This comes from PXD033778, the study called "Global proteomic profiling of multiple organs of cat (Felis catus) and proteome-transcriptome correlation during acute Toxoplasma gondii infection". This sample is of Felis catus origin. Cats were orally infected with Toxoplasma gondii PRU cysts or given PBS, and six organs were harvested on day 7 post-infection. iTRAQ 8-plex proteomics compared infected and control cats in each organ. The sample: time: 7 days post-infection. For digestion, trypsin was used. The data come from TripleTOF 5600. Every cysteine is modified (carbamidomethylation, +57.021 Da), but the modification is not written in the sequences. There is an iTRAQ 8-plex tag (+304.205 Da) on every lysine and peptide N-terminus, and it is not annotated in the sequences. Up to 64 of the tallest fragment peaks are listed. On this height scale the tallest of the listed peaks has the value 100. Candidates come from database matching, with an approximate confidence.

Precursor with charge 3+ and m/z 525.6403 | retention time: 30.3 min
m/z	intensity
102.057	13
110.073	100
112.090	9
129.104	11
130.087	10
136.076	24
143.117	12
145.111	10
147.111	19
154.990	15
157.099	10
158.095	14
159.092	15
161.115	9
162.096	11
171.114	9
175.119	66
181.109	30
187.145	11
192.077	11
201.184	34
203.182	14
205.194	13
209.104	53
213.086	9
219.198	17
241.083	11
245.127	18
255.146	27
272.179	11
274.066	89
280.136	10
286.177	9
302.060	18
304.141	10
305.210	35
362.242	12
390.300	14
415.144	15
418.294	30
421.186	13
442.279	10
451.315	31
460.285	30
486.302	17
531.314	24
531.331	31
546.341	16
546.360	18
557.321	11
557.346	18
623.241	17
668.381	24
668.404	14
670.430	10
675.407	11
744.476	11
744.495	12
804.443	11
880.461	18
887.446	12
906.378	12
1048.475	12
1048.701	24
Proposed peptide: LQEETLAITPR
Confidence: high, 99%
Precursor mass error: +0.5 ppm
Bonds covered: 9 of 10
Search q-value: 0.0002
From protein: Villin-1 (VIL1, A0ABI7YPH3)
Protein positions: 610-620
Protein's organism: Felis catus
Measured neutral mass: 1573.899 Da
Order taken from the database: I8-T9
Peaks accounted for:
102.057	13	imm(E)
110.073	100	?
112.090	9	?
129.104	11	?
130.087	10	?
136.076	24	?
143.117	12	?
145.111	10	?
147.111	19	?
154.990	15	?
157.099	10	?
158.095	14	y1-NH3
159.092	15	?
161.115	9	?
162.096	11	?
171.114	9	?
175.119	66	y1
181.109	30	?
187.145	11	?
192.077	11	?
201.184	34	?
203.182	14	?
205.194	13	?
209.104	53	?
213.086	9	?
219.198	17	?
241.083	11	?
245.127	18	?
255.146	27	y2-NH3
272.179	11	y2
274.066	89	?
280.136	10	?
286.177	9	?
302.060	18	?
304.141	10	?
305.210	35	?
362.242	12	?
390.300	14	a1
415.144	15	?
418.294	30	b1
421.186	13	?
442.279	10	?
451.315	31	?
460.285	30	?
486.302	17	y4
531.314	24	?
531.331	31	?
546.341	16	?
546.360	18	b2
557.321	11	?
557.346	18	y5
623.241	17	?
668.381	24	?
668.404	14	?
670.430	10	y6
675.407	11	b3
744.476	11	?
744.495	12	?
804.443	11	b4
880.461	18	?
887.446	12	?
906.378	12	?
1048.475	12	?
1048.701	24	?